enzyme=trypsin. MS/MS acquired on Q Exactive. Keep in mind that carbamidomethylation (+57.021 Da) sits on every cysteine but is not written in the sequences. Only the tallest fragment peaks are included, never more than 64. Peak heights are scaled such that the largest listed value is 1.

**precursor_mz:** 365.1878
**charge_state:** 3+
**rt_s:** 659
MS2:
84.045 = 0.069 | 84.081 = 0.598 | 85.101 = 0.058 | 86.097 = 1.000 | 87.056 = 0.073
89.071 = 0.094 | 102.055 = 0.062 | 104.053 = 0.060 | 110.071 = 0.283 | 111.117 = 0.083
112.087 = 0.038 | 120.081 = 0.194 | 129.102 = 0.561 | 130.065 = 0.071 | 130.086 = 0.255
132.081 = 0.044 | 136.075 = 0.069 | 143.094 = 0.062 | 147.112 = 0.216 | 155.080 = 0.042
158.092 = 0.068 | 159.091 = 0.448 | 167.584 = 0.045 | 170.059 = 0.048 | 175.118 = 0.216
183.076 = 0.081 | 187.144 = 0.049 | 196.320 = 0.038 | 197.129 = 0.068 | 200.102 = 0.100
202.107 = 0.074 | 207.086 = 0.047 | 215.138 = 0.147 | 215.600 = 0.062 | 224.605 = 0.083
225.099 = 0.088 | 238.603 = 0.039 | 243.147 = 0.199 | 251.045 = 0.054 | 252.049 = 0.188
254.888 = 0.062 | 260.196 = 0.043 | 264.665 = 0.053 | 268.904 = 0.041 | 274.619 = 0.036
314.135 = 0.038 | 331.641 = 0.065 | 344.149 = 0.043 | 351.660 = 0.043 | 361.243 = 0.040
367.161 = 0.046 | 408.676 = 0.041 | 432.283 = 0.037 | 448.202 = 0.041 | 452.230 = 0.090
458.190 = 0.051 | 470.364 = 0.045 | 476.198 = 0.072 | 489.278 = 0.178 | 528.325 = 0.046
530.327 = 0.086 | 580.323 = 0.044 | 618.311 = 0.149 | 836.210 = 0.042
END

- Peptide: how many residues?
  The peptide is 10 residues long.

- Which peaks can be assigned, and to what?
  86.097 [imm L/I]; 84.081 [imm K-NH3]; 129.102 [y(1)-H2O]; 159.091 [imm W]; 110.071 [imm H]; 130.086 [y(1)-NH3]; 147.112 [y(1)]; 87.056 [a(2)]; 476.198 [b(5)]; 331.641 [b(6)(2+)]; 458.190 [b(5)-H2O]; 367.161 [b(7)(2+)]; 260.196 [y(2)]; 408.676 [b(8)-H2O(2+)]; 448.202 [a(5)]; 361.243 [y(3)]; 238.603 [b(5)(2+)]; 432.283 [y(4)]

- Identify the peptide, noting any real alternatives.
  GGHSHWATIK [0.99]

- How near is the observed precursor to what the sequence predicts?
  Taking 365.1894 as the calculated m/z, the error equals -4.5 ppm.

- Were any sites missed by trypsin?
  No missed sites.

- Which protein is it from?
  Probable transcriptional regulatory protein NITMOv2_0348 (NITMOv2_0348, A0A0K2G732), residues 2 to 11.

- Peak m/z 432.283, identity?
  Ion y(4) is the peak at m/z 432.283: the last 4 residues (ATIK), charge 1+.